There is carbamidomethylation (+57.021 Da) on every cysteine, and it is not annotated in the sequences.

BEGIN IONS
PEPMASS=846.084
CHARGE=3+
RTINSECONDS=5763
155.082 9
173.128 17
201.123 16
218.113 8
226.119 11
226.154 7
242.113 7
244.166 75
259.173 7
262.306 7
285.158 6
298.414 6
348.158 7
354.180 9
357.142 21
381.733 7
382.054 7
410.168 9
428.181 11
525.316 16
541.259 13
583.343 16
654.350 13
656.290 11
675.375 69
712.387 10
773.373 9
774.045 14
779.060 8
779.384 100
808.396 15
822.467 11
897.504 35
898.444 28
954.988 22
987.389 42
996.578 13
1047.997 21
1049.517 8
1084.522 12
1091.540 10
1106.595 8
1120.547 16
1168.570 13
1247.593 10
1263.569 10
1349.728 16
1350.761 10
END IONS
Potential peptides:
- LSPGSDAIN[Deamidated]DTDPQQVGKEPLEPK (0.85)
Chemical formula: C108H174N28O42
Monoisotopic mass: 2535.2340 Da
Intensity explained: 70%
Backbone bonds with an ion: 12 of 23
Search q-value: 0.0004
Taxon: Aquifex aeolicus
Measured neutral mass: 2535.230 Da
Order not shown by the fragments: P3-G4, D6-A7, N9-D12, P13-Q15, G17-K18, P20-E22, P23-K24
Interpreted peaks:
155.082  PG internal
173.128  a2
201.123  b2
226.119  PQ internal
226.154  y2-H2O
242.113  SPG internal
244.166  y2
285.158  QVG internal
354.180  PQQ internal
357.142  PGSD internal
428.181  PGSDA internal
541.259  PGSDAI internal
583.343  y5
675.375  y12++
712.387  y6
779.384  y22+++
808.396  y23+++
822.467  y7-H2O
897.504  y8
898.444  y16++
954.988  y17++
996.578  y9
1047.997  y19++
1091.540  y20++
1168.570  y22++
1349.728  y12

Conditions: The sample derives from Aquifex aeolicus. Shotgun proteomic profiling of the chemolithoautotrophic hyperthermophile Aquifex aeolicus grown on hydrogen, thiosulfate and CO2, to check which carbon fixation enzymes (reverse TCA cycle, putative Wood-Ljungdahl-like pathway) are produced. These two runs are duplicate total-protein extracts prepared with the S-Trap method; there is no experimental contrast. The sample: strain: VF5; material: cells; medium: SME mineral medium with thiosulfate under H2/CO2; time: late exponential phase; extract: total protein extract (5% SDS), S-Trap digestion. Digestion: trypsin. MS/MS on Q Exactive, fragmentation by HCD.